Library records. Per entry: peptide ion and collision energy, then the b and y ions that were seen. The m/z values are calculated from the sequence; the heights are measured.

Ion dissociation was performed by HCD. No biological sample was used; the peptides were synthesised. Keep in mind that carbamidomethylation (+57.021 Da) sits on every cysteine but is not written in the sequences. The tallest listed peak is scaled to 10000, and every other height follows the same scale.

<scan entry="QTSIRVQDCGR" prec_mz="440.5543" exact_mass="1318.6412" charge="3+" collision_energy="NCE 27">
<mz>175.12 230.11 232.14 392.17 445.72 502.26 507.20 545.77 596.30 635.26 685.40 734.33</mz>
<h>200 200 400 2500 5698 2200 2200 10000 2700 900 400 700</h>
<ion>"y1" "b2" "y2" "y3" "y7^2" "y8^2" "y4" "y9^2" "y10^2" "y5" "b6" "y6"</ion>
</scan>

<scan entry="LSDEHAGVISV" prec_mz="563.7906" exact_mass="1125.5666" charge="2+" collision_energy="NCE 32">
<mz>118.09 201.12 205.12 318.20 405.19 505.25 582.25 653.29 710.31 809.38 922.46 926.46 1009.49 1013.49</mz>
<h>2500 1700 8301 300 200 500 1200 1801 3301 10000 3501 400 600 700</h>
<ion>"y1" "b2" "y2" "y3" "b8^2" "b10^2" "b5" "b6" "b7" "b8" "b9" "y9" "b10" "y10"</ion>
</scan>

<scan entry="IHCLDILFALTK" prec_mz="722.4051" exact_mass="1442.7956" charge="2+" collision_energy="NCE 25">
<mz>147.11 248.16 251.15 361.24 411.18 432.28 524.26 542.29 579.35 639.29 665.86 692.43 752.38 805.52 865.46 920.55 1012.53 1033.63 1083.57 1193.66 1196.65 1297.70</mz>
<h>500 1300 7598 600 2100 700 500 800 700 600 8398 600 700 600 1000 1100 600 2000 1100 10000 800 200</h>
<ion>"y1" "y2" "b2" "y3" "b3" "y4" "b4" "b9^2" "y5" "b5" "y11^2" "y6" "b6" "y7" "b7" "y8" "b8" "y9" "b9" "y10" "b10" "b11"</ion>
</scan>

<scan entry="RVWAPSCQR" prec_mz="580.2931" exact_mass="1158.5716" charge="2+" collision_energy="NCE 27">
<mz>175.12 256.18 303.18 442.26 513.29 647.29 697.38 718.33 857.41 904.41 985.47 1003.48</mz>
<h>6802 1801 1300 3301 10000 4600 2600 2100 3501 4900 4500 9102</h>
<ion>"y1" "b2" "y2" "b3" "b4" "y5" "b6" "y6" "b7" "y7" "b8" "y8"</ion>
</scan>

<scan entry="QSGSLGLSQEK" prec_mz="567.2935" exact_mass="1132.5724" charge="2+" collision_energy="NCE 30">
<mz>147.11 216.10 273.12 276.16 360.15 387.72 404.21 473.24 491.25 604.33 643.34 661.35 774.44 861.47 918.49 1005.52</mz>
<h>806 1129 161 806 323 323 484 161 3547 1290 323 10000 2258 806 2903 1451</h>
<ion>"y1" "b2" "b3" "y2" "b4" "y7^2" "y3" "b5" "y4" "y5" "b7" "y6" "y7" "y8" "y9" "y10"</ion>
</scan>

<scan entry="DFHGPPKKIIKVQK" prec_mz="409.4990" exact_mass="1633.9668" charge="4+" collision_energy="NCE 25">
<mz>147.11 187.62 251.67 263.10 275.17 277.62 286.20 308.21 361.25 364.76 374.24 378.55 390.20 393.60 400.16 412.61 421.25 428.80 454.24 457.18 458.30 492.85 496.96 502.33 507.32 510.78 541.38 554.24 567.33 589.90 615.42 618.41 631.37 651.29 728.50 779.38</mz>
<h>800 400 300 600 200 200 200 200 200 600 1200 300 200 1000 1600 6001 1700 1500 300 700 10000 400 300 800 600 300 1500 300 300 200 400 300 200 100 400 100</h>
<ion>"y1" "y3^2" "y4^2" "b2" "y2" "b5^2" "y7^3" "y5^2" "y9^3" "y6^2" "y3" "b10^3" "b7^2" "y10^3" "b3" "y11^3" "b11^3" "y7^2" "b8^2" "b4" "y12^3" "y8^2" "b13^3" "y4" "y13^3" "b9^2" "y9^2" "b5" "b10^2" "y10^2" "y5" "y11^2" "b11^2" "b6" "y6" "b7"</ion>
</scan>

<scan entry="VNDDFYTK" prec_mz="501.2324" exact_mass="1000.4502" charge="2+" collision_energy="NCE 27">
<mz>147.11 214.12 248.16 329.15 411.22 444.17 451.70 558.29 673.32 788.35 902.39</mz>
<h>800 2000 1700 300 1300 100 200 1801 1600 6699 10000</h>
<ion>"y1" "b2" "y2" "b3" "y3" "b4" "y7^2" "y4" "y5" "y6" "y7"</ion>
</scan>